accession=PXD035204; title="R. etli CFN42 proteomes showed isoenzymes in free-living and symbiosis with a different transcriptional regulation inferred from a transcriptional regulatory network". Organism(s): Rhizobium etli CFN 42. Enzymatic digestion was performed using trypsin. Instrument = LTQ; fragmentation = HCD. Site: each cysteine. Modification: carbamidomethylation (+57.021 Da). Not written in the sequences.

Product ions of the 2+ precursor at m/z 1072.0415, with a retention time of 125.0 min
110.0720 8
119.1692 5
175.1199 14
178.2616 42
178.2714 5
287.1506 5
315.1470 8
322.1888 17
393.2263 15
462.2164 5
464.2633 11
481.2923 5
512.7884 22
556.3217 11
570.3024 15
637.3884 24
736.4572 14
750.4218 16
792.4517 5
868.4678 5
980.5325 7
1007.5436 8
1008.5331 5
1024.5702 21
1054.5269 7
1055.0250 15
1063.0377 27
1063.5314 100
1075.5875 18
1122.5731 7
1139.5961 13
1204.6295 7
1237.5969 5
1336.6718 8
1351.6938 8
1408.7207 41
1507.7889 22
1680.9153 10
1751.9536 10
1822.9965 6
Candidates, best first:
  QWFQSIVDDAGSPRPVANR	probable
Monoisotopic mass: 2142.0606 Da; Share of listed intensity explained: 46%; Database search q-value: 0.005; Measured neutral mass: 2142.068 Da; Order not fixed by the main ion series: Q1-W2, Q4-D8, A10-R14, P15-N18
Identified fragments:
110.0720 8 ?
119.1692 5 ?
175.1199 14 y1
178.2616 42 ?
178.2714 5 ?
287.1506 5 a2
315.1470 8 b2
322.1888 17 ?
393.2263 15 ?
462.2164 5 b3
464.2633 11 ?
481.2923 5 ?
512.7884 22 y10++
556.3217 11 y5
570.3024 15 y11++
637.3884 24 ?
736.4572 14 ?
750.4218 16 ?
792.4517 5 y7-NH3
868.4678 5 ?
980.5325 7 ?
1007.5436 8 y10-NH3
1008.5331 5 ?
1024.5702 21 y10
1054.5269 7 ?
1055.0250 15 ?
1063.0377 27 precursor-H2O++
1063.5314 100 precursor-NH3++
1075.5875 18 ?
1122.5731 7 y11-NH3
1139.5961 13 y11
1204.6295 7 ?
1237.5969 5 y12-NH3
1336.6718 8 y13-NH3
1351.6938 8 ?
1408.7207 41 ?
1507.7889 22 ?
1680.9153 10 ?
1751.9536 10 ?
1822.9965 6 ?